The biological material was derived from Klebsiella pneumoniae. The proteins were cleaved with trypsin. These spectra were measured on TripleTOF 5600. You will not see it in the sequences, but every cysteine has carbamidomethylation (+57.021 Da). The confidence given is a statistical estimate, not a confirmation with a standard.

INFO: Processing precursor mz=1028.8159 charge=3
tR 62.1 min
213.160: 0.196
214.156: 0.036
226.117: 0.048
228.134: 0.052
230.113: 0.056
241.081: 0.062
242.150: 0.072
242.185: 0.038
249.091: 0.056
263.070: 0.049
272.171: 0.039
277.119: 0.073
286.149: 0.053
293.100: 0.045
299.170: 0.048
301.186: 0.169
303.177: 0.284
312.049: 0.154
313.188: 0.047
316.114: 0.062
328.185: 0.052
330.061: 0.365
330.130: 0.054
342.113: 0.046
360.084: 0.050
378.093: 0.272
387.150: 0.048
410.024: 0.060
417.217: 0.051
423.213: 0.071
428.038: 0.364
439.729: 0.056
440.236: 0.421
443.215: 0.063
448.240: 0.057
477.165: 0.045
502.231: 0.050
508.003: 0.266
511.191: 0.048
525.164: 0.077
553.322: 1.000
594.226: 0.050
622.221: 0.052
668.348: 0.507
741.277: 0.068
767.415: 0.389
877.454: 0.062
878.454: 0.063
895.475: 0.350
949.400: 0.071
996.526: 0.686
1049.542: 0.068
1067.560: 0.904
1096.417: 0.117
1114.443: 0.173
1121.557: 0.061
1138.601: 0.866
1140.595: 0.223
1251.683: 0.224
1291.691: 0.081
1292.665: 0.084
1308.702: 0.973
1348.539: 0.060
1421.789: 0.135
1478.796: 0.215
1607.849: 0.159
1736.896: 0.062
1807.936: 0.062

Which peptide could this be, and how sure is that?
IVDDM(+15.99)FETM(+15.99)YAEEGIGLAATQVDIHQR
Reliability: 0.99

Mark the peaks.
553.322 = y4, 1308.702 = y12, 1067.560 = y9, 1138.601 = y10, 996.526 = y8, 668.348 = y5, 440.236 = y3, 767.415 = y6, 895.475 = y7, 303.177 = y2, 1251.683 = y11, 1478.796 = y14, 213.160 = b2, 1114.443 = b9, 1607.849 = y15, 1421.789 = y13, 525.164 = int(DDM(+15.99)F), 277.119 = int(FE), 242.150 = int(GLA), 949.400 = b8-H2O, 423.213 = y3-NH3, 1049.542 = y9-H2O, 443.215 = b4, 878.454 = y7-NH3, 316.114 = int(EEG), 1807.936 = y17, 877.454 = y7-H2O, 1736.896 = y16, 1121.557 = y10-NH3, 1348.539 = b11, 448.240 = y7++, 249.091 = int(TM(+15.99)), 439.729 = y7-NH3++, 230.113 = int(TQ), 330.130 = int(VDD), 286.149 = y2-NH3, 328.185 = b3, 228.134 = int(QV), 263.070 = int(DM(+15.99)), 387.150 = int(AEEG), 313.188 = int(GLAA), 477.165 = int(VDDM(+15.99))